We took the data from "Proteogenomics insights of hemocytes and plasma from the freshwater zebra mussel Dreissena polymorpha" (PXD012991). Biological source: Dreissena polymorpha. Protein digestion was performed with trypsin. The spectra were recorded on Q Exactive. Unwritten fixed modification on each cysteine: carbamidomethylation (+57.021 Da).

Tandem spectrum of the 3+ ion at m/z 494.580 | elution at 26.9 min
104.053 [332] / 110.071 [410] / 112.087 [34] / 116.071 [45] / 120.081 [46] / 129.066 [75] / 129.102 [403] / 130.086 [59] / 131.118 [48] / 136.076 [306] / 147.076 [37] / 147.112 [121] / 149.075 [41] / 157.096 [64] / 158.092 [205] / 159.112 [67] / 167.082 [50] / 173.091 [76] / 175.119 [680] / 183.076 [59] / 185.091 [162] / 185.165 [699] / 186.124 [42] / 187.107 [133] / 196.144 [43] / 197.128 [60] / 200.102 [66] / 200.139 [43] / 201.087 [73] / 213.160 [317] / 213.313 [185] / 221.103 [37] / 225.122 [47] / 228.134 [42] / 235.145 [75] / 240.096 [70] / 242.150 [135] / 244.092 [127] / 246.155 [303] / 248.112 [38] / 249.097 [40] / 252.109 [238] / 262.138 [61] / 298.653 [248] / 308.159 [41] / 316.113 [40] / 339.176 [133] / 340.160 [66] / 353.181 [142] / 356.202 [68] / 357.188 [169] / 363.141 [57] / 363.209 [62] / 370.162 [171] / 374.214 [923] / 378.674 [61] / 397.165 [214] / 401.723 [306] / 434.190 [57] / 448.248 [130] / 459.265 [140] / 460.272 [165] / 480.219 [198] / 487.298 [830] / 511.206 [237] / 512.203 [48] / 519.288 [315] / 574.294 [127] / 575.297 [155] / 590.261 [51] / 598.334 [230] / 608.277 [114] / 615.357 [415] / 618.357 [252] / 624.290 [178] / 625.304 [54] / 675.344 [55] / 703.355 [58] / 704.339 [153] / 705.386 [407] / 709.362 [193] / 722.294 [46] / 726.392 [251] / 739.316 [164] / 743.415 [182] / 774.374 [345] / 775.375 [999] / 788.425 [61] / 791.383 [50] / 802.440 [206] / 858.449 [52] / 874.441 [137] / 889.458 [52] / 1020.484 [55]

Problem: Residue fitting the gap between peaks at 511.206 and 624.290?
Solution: Spacing 113.084 -> leucine or isoleucine (L/I), residue mass 113.084.

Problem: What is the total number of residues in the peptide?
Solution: A total of 12 residues.

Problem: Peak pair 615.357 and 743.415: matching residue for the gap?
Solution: The gap comes to 128.058. The residue that fits is glutamine (Q), residue mass 128.059.

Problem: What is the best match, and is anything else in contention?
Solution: MQHNLDQQIQAR, probability 99%

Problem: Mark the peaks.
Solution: 104.053 (immonium M), 110.071 (immonium H), 112.087 (immonium R-NH3), 158.092 (y1-NH3), 175.119 (y1), 246.155 (y2), 356.202 (y3-H2O), 357.188 (y3-NH3), 370.162 (b6(2+)), 374.214 (y3), 397.165 (b3), 434.190 (b7(2+)), 480.219 (internal HNLD), 487.298 (y4), 511.206 (b4), 598.334 (y5-NH3), 615.357 (y5), 624.290 (b5), 722.294 (b6-NH3), 726.392 (y6-NH3), 739.316 (b6), 743.415 (y6), 858.449 (y7)